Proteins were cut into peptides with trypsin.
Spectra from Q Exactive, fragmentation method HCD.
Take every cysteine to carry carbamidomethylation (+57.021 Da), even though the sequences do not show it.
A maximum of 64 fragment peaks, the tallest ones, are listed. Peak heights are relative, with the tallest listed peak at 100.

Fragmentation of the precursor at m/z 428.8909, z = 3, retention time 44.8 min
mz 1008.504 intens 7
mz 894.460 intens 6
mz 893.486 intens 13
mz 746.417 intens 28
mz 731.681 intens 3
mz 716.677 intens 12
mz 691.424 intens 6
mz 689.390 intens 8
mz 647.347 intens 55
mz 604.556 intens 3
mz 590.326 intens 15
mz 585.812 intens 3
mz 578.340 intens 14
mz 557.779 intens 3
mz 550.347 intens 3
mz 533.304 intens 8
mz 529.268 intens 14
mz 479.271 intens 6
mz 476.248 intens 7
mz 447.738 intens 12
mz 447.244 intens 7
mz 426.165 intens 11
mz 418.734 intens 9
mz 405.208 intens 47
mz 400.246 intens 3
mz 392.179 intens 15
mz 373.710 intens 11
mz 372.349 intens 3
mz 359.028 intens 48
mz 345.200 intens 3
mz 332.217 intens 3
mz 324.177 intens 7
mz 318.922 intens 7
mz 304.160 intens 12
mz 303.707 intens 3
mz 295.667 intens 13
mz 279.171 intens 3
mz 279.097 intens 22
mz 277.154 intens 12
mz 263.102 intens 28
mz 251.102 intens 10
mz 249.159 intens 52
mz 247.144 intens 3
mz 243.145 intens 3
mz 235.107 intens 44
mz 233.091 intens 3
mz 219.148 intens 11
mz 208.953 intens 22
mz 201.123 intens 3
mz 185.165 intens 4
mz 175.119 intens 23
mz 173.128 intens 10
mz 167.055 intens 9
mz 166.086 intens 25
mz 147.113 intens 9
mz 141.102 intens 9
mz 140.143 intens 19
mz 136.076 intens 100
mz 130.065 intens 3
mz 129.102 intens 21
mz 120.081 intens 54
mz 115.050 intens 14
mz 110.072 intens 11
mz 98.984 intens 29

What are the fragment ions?
y1 at 175.119, y2 at 304.160, y3 at 405.208, y4 at 647.347, y4^2+ at 324.177, y5 at 746.417, y5^2+ at 373.710, y6 at 893.486, y6^2+ at 447.244, y7 at 1008.504, b2 at 277.154, b3 at 392.179, a2 at 249.159, internal FV-28 at 219.148, internal DF-28 at 235.107, internal FV at 247.144, internal YD-28 at 251.102, internal DF at 263.102, internal YD at 279.097, internal YDF at 426.165, internal FVK(+114.04)T at 590.326, F immonium at 120.081, Y immonium at 136.076

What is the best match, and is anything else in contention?
1. LYDFVK(+114.04)TER [almost certain]

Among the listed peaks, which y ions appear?
y1, y2, y3, y4, y5, y6 and y7.